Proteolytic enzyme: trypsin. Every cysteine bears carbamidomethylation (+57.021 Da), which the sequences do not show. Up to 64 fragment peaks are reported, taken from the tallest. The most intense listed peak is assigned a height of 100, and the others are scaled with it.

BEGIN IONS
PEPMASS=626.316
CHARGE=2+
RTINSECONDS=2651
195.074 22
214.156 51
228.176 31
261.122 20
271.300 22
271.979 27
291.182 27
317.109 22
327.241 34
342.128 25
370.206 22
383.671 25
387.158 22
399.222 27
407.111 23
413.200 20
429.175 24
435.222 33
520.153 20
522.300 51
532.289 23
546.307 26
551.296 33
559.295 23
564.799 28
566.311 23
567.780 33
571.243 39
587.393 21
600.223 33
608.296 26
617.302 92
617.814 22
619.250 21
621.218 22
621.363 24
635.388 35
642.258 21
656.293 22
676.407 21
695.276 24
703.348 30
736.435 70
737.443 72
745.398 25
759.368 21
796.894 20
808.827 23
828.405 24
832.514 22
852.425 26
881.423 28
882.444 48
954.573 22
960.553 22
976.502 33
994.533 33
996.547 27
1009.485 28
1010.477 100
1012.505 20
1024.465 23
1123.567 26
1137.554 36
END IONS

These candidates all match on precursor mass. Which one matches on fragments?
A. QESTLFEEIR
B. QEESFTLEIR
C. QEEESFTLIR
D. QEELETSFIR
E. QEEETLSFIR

Best fit: E
Matched b and y ions by option: 2 for A, 3 for B, 4 for C, 4 for D and 6 for E.

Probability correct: 99%
Labelled peaks: 387.16 -> b3; 522.30 -> y4; 600.22 -> b5-NH3; 617.30 -> precursor-H2O++; 635.39 -> y5; 736.44 -> y6; 976.50 -> y8-H2O; 994.53 -> y8; 1123.57 -> y9